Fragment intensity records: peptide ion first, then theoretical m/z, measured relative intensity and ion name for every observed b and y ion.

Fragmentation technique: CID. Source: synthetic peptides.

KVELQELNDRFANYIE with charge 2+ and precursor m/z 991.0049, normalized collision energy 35
  357.21,2 b3
  424.21,1 y3
  470.30,2 b4
  514.25,1 y8^2+
  535.28,1 b9^2+
  538.25,1 y4
  571.27,1 y9^2+
  598.36,4 b5
  609.29,2 y5
  613.33,1 b10^2+
  686.86,1 b11^2+
  692.33,2 y11^2+
  722.38,3 b12^2+
  727.40,4 b6
  756.36,2 y6
  756.36,2 y12^2+
  779.40,15 b13^2+
  840.48,5 b7
  860.94,37 b14^2+
  877.42,1 y14^2+
  912.46,22 y7
  917.48,100 b15^2+
  954.53,4 b8
  1027.48,5 y8
  1069.55,16 b9
  1141.53,13 y9
  1225.65,5 b10
  1254.61,12 y10
  1372.72,4 b11
  1383.65,10 y11
  1443.76,8 b12
  1511.71,5 y12
  1557.80,2 b13
  1624.80,6 y13
  1720.87,1 b14
  1753.84,5 y14
  1833.95,1 b15
  1852.91,2 y15

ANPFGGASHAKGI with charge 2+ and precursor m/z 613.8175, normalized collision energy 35
  186.09,1 b2
  189.12,1 y2
  283.14,1 b3
  317.22,2 y3
  342.20,1 y7^2+
  388.26,2 y4
  399.22,1 y9^2+
  420.19,1 b9^2+
  430.21,2 b4
  455.71,3 b10^2+
  472.75,1 y10^2+
  487.23,1 b5
  519.76,4 b11^2+
  521.28,100 y11^2+
  525.31,2 y5
  544.25,1 b6
  548.27,4 b12^2+
  578.30,3 y12^2+
  683.38,1 y7
  702.32,1 b8
  740.40,3 y8
  797.43,10 y9
  839.38,2 b9
  910.42,3 b10
  944.49,2 y10
  1038.51,1 b11
  1041.55,8 y11
  1095.53,1 b12

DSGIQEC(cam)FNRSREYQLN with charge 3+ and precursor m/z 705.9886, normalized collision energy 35
  203.07,1 b2
  246.14,2 y2
  260.09,1 b3
  373.17,4 b4
  374.20,2 y3
  455.22,1 y7^2+
  501.23,1 b5
  533.28,1 y8^2+
  537.27,1 y4
  590.30,1 y9^2+
  604.26,1 b10^2+
  630.27,1 b6
  647.78,2 b11^2+
  663.83,2 y10^2+
  666.31,1 y5
  725.83,1 b12^2+
  743.85,3 y11^2+
  790.30,3 b7
  790.35,3 b13^2+
  808.37,10 y12^2+
  822.41,1 y6
  872.40,40 y13^2+
  909.44,1 y7
  928.94,4 y14^2+
  935.91,51 b15^2+
  937.37,10 b8
  957.45,15 y15^2+
  992.45,100 b16^2+
  1000.97,1 y16^2+
  1051.41,1 b9
  1065.54,1 y8
  1179.59,1 y9
  1207.52,1 b10
  1294.55,1 b11
  1450.65,1 b12

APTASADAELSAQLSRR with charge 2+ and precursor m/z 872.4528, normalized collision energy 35
  270.14,2 b3
  331.22,1 y2
  341.18,2 b4
  418.25,1 y3
  428.21,4 b5
  465.78,8 y8^2+
  499.25,3 b6
  530.30,5 y9^2+
  531.34,2 y4
  565.82,100 y10^2+
  614.28,23 b7
  623.33,7 y11^2+
  658.85,8 y12^2+
  659.39,8 y5
  685.32,2 b8
  702.37,6 y13^2+
  730.43,3 y6
  737.88,13 y14^2+
  785.40,2 b16^2+
  788.41,28 y15^2+
  814.36,7 b9
  817.46,6 y7
  836.93,8 y16^2+
  927.44,2 b10
  930.55,14 y8
  1014.47,1 b11
  1059.59,2 y9
  1085.51,1 b12
  1130.63,42 y10
  1213.57,2 b13
  1245.65,2 y11
  1316.69,1 y12
  1326.65,2 b14
  1403.72,1 y13
  1413.69,1 b15
  1474.76,1 y14
  1569.79,10 b16

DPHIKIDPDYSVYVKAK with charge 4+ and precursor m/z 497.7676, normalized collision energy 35
  147.11,1 y1
  197.78,1 b5^3+
  203.46,1 y5^3+
  213.09,4 b2
  218.15,1 y2
  223.16,2 y4^2+
  235.47,3 b6^3+
  236.49,1 y6^3+
  265.50,1 y7^3+
  273.82,1 b7^3+
  296.17,2 b5^2+
  304.69,20 y5^2+
  306.17,1 b8^3+
  319.85,1 y8^3+
  344.51,1 b9^3+
  346.24,4 y3
  350.15,1 b3
  352.71,18 b6^2+
  354.23,3 y6^2+
  358.19,1 y9^3+
  390.54,18 y10^3+
  397.74,1 y7^2+
  410.22,12 b7^2+
  445.31,100 y4
  458.75,1 b8^2+
  460.90,2 b12^3+
  463.23,2 b4
  466.58,2 y12^3+
  479.27,6 y8^2+
  509.28,1 y13^3+
  515.25,1 b13^3+
  516.26,1 b9^2+
  546.97,10 y14^3+
  548.28,1 b14^3+
  585.31,35 y10^2+
  591.32,3 b5
  592.66,32 y15^3+
  597.79,3 b10^2+
  608.38,26 y5
  614.65,2 b16^3+
  641.31,8 b11^2+
  642.83,3 y11^2+
  690.84,6 b12^2+
  699.37,2 y12^2+
  704.41,2 b6
  707.45,3 y6
  763.42,1 y13^2+
  772.38,2 b13^2+
  794.48,1 y7
  819.44,2 b7
  885.96,1 b15^2+
  888.49,1 y15^2+
  916.49,1 b8
  957.54,1 y8
  1031.52,1 b9
  1072.57,1 y9
  1169.62,1 y10
  1281.61,1 b11

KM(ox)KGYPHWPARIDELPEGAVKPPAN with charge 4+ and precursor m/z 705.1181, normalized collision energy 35
  208.78,1 b5^3+
  231.13,1 b4^2+
  241.13,1 b6^3+
  276.14,2 b2
  286.81,1 b7^3+
  301.15,2 y3
  313.19,3 y6^2+
  348.84,1 b8^3+
  361.19,1 b6^2+
  381.19,4 b9^3+
  398.20,15 y4
  404.23,1 b3
  429.72,9 b7^2+
  441.74,2 y9^2+
  456.90,1 b11^3+
  461.25,1 b4
  490.26,34 y10^2+
  522.76,29 b8^2+
  526.30,16 y5
  532.94,8 b13^3+
  546.81,4 y11^2+
  559.64,5 y16^3+
  571.28,3 b9^2+
  575.96,6 b14^3+
  611.33,5 y12^2+
  613.65,35 b15^3+
  624.32,6 b5
  625.37,18 y6
  684.85,16 b11^2+
  689.02,40 b17^3+
  708.02,2 b18^3+
  721.37,2 b6
  731.70,24 b19^3+
  732.05,24 y20^3+
  741.40,1 b12^2+
  753.43,24 y8
  764.72,6 b20^3+
  786.41,5 y21^3+
  803.43,5 y15^2+
  807.42,4 b21^3+
  838.95,11 y16^2+
  858.43,10 b7
  863.43,10 b14^2+
  872.12,5 b23^3+
  882.47,11 y9
  887.48,56 y17^2+
  919.97,100 b15^2+
  968.50,5 b16^2+
  979.52,12 y10
  980.52,17 y18^2+
  1044.51,1 b8
  1049.05,1 y19^2+
  1061.53,5 b18^2+
  1097.05,1 b19^2+
  1097.57,3 y20^2+
  1141.56,1 b9
  1146.58,7 b20^2+
  1179.11,1 y21^2+
  1207.62,1 y22^2+
  1212.60,1 b10
  1221.65,1 y12
  1307.68,1 b23^2+

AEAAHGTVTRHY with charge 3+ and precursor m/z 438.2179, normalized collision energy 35
  182.08,2 y1
  201.09,12 b2
  238.12,1 y3^2+
  269.12,1 b6^2+
  272.12,2 b3
  288.65,1 y4^2+
  319.14,2 y2
  319.65,2 b7^2+
  338.18,1 y5^2+
  343.16,1 b4
  369.18,1 b8^2+
  417.22,6 y7^2+
  475.24,2 y3
  480.22,1 b5
  485.75,10 y8^2+
  497.76,1 b10^2+
  521.26,7 y9^2+
  537.24,1 b6
  556.78,100 y10^2+
  566.29,7 b11^2+
  576.29,5 y4
  621.30,11 y11^2+
  638.29,1 b7
  675.36,1 y5
  737.36,1 b8
  776.40,1 y6
  833.43,1 y7
  994.51,1 b10

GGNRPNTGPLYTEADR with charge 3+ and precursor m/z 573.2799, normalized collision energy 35
  175.12,3 y1
  181.10,1 y3^2+
  229.09,1 b3
  241.63,1 b5^2+
  290.15,3 y2
  296.14,2 y5^2+
  298.65,1 b6^2+
  349.17,1 b7^2+
  361.18,15 y3
  377.67,24 y6^2+
  377.68,24 b8^2+
  385.19,5 b4
  426.21,9 b9^2+
  434.21,1 y7^2+
  482.25,1 b5
  482.75,100 b10^2+
  490.23,25 y4
  511.25,7 y9^2+
  561.77,35 y10^2+
  564.28,42 b11^2+
  591.27,62 y5
  596.29,5 b6
  614.81,13 b12^2+
  667.32,6 y12^2+
  679.33,17 b13^2+
  697.34,7 b7
  714.85,6 b14^2+
  745.37,2 y13^2+
  754.34,91 y6
  754.36,91 b8
  772.36,6 b15^2+
  802.39,2 y14^2+
  851.41,1 b9
  867.42,7 y7
  964.47,22 y8
  964.50,22 b10
  1021.49,1 y9
  1122.54,1 y10
  1127.56,1 b11
  1228.61,1 b12

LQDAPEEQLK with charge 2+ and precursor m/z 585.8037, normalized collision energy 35
  242.15,25 b2
  260.20,1 y2
  357.18,18 b3
  372.20,2 y6^2+
  388.26,2 y3
  407.72,1 y7^2+
  428.21,20 b4
  517.30,3 y4
  525.27,1 b5
  529.26,11 y9^2+
  646.34,2 y5
  654.31,1 b6
  743.39,69 y6
  783.35,1 b7
  814.43,22 y7
  911.41,2 b8
  929.46,100 y8
  1024.49,5 b9
  1057.52,1 y9